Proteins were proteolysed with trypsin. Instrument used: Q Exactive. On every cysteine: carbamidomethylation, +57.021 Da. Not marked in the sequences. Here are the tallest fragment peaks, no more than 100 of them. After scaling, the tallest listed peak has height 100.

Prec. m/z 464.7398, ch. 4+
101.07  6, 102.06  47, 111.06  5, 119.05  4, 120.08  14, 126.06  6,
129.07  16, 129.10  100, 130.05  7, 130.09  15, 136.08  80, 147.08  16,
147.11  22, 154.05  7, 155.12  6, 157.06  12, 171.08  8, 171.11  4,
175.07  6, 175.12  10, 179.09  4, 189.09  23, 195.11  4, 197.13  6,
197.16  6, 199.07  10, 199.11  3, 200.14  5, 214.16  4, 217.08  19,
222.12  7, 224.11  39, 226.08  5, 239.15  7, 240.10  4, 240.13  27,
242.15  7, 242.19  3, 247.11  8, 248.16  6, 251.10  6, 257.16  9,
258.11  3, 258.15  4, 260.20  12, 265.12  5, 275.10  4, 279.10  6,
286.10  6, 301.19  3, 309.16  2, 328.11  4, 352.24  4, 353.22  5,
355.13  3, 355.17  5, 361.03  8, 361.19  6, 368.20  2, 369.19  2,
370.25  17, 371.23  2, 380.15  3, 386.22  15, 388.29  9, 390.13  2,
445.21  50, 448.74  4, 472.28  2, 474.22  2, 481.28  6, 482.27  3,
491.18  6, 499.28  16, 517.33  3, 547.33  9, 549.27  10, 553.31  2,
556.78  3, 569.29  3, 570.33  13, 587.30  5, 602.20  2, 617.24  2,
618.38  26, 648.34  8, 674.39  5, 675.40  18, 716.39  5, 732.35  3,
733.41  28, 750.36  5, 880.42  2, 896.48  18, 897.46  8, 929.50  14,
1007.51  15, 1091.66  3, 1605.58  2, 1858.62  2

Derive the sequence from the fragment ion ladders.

The neutral mass of the precursor (m/z 464.7398, 4+) is 1854.930 Da.

From the C-terminus, the y series, with water plus one proton (19.018) as its origin:
y1 147.11: +128.09 = K
y2 260.20: +113.09 = L/I
y3 388.29: +128.09 = K
y4 517.33: +129.04 = E
y5 618.38: +101.05 = T
y6 733.41: +115.03 = D
y7 896.48: +163.07 = Y
From the final y ion to the whole peptide (MH+): 959.46 = an unread stretch

b ladder, read from the N-terminal end, beginning with a proton (1.007):
b2 257.16: +256.15 = a gap that may be K + Q (this step gives no order)
b3 370.25: +113.09 = L/I
b4 499.28: +129.03 = E
b5 570.33: +71.05 = A

Across the two ladders, b 570.33 to the complement of y 896.48: 390.13 = an unread stretch

So far the sequence reads {256.15}LEA{390.13}YDTEKLK, with masses in place of the unread parts. Read L as L or I.

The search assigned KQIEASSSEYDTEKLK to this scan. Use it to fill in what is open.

256.15: KQ, 256.154 by calculation
390.13: SSSE, 390.139 by calculation
The whole peptide comes to 1854.921 Da, against 1854.930 measured.

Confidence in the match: confident, 99%
Identified fragments: y1-H2O at 129.10, imm(Y) at 136.08, imm(E) at 102.06, y6 at 733.41, b2-NH3 at 240.13, y5 at 618.38, y1 at 147.11, y7 at 896.48, b3 at 370.25, b4 at 499.28, y1-NH3 at 130.09, y8-H2O at 1007.51, b5 at 570.33, y2 at 260.20, y3 at 388.29, b2 at 257.16, b2-H2O at 239.15, b4-H2O at 481.28, imm(Q) at 101.07, b3-NH3 at 353.22, y7^2 at 448.74, b3-H2O at 352.24, y2-H2O at 242.19, SEY internal at 380.15, y9^2 at 556.78, y4 at 517.33, TEKL internal at 472.28, DTEK internal at 474.22